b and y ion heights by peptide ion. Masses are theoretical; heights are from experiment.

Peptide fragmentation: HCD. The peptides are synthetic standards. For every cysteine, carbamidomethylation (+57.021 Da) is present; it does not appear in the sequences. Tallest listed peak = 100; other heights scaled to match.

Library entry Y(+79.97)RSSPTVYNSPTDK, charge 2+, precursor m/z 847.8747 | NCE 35
	1548.64[10.0] b13
	1235.51[17.0] b10
	1148.48[54.0] b9
	1121.55[11.0] y10
	1034.43[34.0] b8
	923.45[7.0] y8
	871.37[38.0] b7
	824.38[28.0] y7
	772.30[19.0] b6
	661.32[18.0] y6
	618.26[6.0] b10^2
	574.20[14.0] b4
	547.27[37.0] y5
	517.72[3.0] b8^2
	487.17[3.0] b3
	460.24[100.0] y4
	436.19[2.0] b7^2
	400.14[9.0] b2
	363.19[23.0] y3
	262.14[55.0] y2
	147.11[33.0] y1

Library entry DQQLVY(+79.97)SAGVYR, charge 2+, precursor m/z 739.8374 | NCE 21
	1304.56[2.0] b11
	1235.58[8.0] y10
	1141.49[12.0] b10
	1107.52[62.0] y9
	1042.42[6.0] b9
	994.44[81.0] y8
	985.40[5.0] b8
	914.37[3.0] b7
	895.37[100.0] y7
	827.33[11.0] b6
	682.32[5.0] y11^2
	652.34[26.0] y6
	618.29[44.0] y10^2
	584.30[37.0] b5
	565.31[9.0] y5
	554.27[4.0] y9^2
	497.72[4.0] y8^2
	494.27[22.0] y4
	485.24[59.0] b4
	437.25[6.0] y3
	372.15[58.0] b3
	338.18[30.0] y2
	244.09[29.0] b2
	175.12[6.0] y1

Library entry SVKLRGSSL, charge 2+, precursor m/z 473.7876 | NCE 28
	859.54[1.0] y8
	815.47[4.0] b8
	760.47[100.0] y7
	728.44[4.0] b7
	632.37[54.0] y6
	584.39[3.0] b5
	519.29[13.0] y5
	430.27[13.0] y8^2
	428.29[3.0] b4
	408.24[6.0] b8^2
	380.74[86.0] y7^2
	364.72[3.0] b7^2
	292.70[2.0] b5^2
	219.13[7.0] y2
	187.11[19.0] b2
	132.10[6.0] y1

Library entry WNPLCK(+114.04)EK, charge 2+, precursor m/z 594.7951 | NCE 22
	1042.48[1.0] b7
	1002.50[3.0] y7
	888.46[100.0] y6
	791.41[3.0] y5
	678.32[7.0] y4
	518.29[2.0] y3
	511.27[1.0] b4
	501.76[6.0] y7^2
	444.73[36.0] y6^2
	301.13[43.0] b2
	147.11[2.0] y1

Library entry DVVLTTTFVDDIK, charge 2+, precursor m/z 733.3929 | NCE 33
	1251.68[8.8] y11
	1152.61[29.7] y10
	1039.53[52.7] y9
	938.48[26.4] y8
	837.44[20.9] y7
	736.39[17.6] y6
	589.32[15.4] y5
	528.30[5.5] b5
	490.25[20.9] y4
	427.26[11.0] b4
	375.22[13.2] y3
	314.17[71.4] b3
	260.20[14.3] y2
	215.10[100.0] b2
	147.11[20.9] y1

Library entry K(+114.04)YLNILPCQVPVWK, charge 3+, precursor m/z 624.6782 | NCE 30
	1013.52[93.0] y8
	916.47[10.0] y7
	859.50[24.0] b6
	756.44[9.0] y6
	746.42[100.0] b5
	633.34[32.0] b4
	628.38[7.0] y5
	563.81[3.0] y9^2
	529.31[41.0] y4
	519.29[6.0] b3
	507.27[74.0] y8^2
	458.74[2.0] y7^2
	406.21[4.0] b2
	333.19[10.0] y2
	317.17[1.0] b4^2
	147.11[5.0] y1
	136.07[3.0] Y immonium

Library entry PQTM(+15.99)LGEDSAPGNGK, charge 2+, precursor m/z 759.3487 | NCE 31
	1292.58[21.2] y13
	1191.53[6.1] y12
	1046.45[10.6] b10
	1044.50[16.7] y11
	975.41[3.0] b9
	931.41[34.8] y10
	888.38[7.6] b8
	874.39[4.5] y9
	773.35[4.5] b7
	745.35[12.1] y8
	710.82[3.0] y14^2
	646.79[1.5] y13^2
	644.31[1.5] b6
	630.32[13.6] y7
	587.29[12.1] b5
	543.29[7.6] y6
	474.20[12.1] b4
	472.25[100.0] y5
	375.20[4.5] y4
	327.17[13.6] b3
	318.18[6.1] y3
	226.12[39.4] b2
	204.13[9.1] y2
	147.11[3.0] y1

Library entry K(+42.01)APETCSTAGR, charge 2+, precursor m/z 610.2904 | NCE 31
	1049.47[6.0] y10
	978.43[100.0] y9
	881.38[8.0] y8
	752.34[21.0] y7
	651.29[7.0] y6
	525.24[4.0] y10^2
	491.26[4.0] y5
	489.72[71.0] y9^2
	404.23[1.0] y4
	303.18[2.0] y3
	242.15[24.0] b2
	232.14[1.0] y2

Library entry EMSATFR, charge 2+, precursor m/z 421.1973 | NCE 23
	712.34[3.0] y6
	581.30[100.0] y5
	494.27[30.0] y4
	423.24[70.0] y3
	356.68[3.0] y6^2
	322.19[28.0] y2
	291.16[15.0] y5^2
	261.09[8.0] b2
	175.12[8.0] y1

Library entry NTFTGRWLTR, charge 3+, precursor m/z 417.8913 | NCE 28
	569.31[26.0] y9^2
	518.79[100.0] y8^2
	445.25[87.0] y7^2
	394.73[21.0] y6^2
	389.25[3.0] y3
	276.17[4.0] y2
	216.10[7.0] b2
	175.12[6.0] y1